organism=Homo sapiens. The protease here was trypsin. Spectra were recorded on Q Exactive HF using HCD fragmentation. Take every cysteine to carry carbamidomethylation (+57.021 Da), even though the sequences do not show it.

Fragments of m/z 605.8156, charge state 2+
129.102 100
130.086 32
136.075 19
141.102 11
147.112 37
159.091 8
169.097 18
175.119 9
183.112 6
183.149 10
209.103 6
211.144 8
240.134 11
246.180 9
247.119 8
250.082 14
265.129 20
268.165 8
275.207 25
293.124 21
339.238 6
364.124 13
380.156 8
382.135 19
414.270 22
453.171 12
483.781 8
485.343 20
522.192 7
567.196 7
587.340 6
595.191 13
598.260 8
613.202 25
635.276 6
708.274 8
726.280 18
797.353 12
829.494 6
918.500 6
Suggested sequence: (+26)-EHSAFQAPAVK
Confidence in the match: medium, 80%
Neutral mass: 1209.617 Da
Annotated peaks:
y1-H2O: 129.10
y1-NH3: 130.09
y1: 147.11
int. APA: 240.13
y2: 246.18
a2: 265.13
int. PAV: 268.17
b2: 293.12
b3: 380.16
y4: 414.27
b5: 598.26
b7: 797.35
y9: 918.50